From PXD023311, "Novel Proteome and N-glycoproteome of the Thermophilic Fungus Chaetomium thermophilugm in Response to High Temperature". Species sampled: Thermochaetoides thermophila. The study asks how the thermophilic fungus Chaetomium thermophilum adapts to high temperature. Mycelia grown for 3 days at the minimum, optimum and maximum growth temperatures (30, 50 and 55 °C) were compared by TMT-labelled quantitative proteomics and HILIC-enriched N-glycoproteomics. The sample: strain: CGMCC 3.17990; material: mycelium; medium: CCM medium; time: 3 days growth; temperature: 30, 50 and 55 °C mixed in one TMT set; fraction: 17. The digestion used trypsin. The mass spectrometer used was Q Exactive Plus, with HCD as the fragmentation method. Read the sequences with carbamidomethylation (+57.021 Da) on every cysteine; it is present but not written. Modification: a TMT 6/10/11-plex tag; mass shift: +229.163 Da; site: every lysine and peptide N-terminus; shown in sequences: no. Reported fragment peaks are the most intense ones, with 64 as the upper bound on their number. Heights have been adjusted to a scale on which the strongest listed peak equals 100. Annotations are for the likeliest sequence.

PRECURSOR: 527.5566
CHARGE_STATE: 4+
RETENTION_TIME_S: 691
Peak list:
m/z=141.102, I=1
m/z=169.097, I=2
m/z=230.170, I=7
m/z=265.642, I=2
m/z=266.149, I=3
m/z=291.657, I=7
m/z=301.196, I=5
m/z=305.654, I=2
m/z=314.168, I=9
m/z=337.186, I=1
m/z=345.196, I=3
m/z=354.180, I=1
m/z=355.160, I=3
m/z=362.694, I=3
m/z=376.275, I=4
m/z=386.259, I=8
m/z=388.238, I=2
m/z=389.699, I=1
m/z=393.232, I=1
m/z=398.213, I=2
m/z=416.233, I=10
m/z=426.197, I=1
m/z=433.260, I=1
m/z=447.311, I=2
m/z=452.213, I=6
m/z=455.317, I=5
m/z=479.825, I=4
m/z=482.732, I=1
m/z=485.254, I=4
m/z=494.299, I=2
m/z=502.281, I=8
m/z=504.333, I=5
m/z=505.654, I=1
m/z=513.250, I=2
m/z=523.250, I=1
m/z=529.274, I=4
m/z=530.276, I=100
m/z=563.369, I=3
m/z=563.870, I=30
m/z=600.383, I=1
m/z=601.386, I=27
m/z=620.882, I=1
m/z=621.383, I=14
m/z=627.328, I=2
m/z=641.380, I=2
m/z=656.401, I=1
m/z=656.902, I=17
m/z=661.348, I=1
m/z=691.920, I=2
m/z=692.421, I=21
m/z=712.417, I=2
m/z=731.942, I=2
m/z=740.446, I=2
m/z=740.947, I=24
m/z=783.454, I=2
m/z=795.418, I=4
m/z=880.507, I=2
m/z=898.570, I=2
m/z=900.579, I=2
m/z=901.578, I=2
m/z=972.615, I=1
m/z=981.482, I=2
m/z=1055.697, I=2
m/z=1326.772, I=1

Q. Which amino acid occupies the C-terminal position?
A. K, that is, lysine.

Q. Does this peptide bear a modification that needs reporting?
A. No, nothing to report.

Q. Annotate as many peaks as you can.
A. y(1) +K 376.275, y(2) +A 447.311, y(3) +G 504.333, y(4) +P 601.386, y(4)^2+ 301.196, y(5)^2+ +K 479.825, y(6) +P 1055.697, y(7)^2+ +A 563.870, y(8)^2+ +D 621.383, y(9)^2+ +A 656.902, y(10)^2+ +A 692.421, y(11)^2+ +P 740.947, y(11)^3+ 494.299, b(1) +D 345.196, b(2) +A 416.233, b(3) +N 530.276, b(4) +P 627.328, b(6) +PA 795.418, b(8) +AD 981.482, y(11)-H2O^2+ 731.942, b(3)-NH3 513.250, a(2) 388.238, a(3) 502.281, PA-CO internal 141.102, PA internal 169.097, PPA internal 266.149, PPAA internal 337.186, PAAD internal 355.160, PAADA internal 426.197, PPAAD internal 452.213, PK internal 455.317, PPAADA internal 523.250, DAPK internal 641.380, tag ion 230.170

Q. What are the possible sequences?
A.
1) DANPPAADAPKPGAK (firm)

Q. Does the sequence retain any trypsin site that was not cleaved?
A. There are none.

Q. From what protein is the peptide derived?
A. Elongation factor 1-alpha (CTHT_0042620, G0SAK6, Chaetomium thermophilum), residues 139 to 153.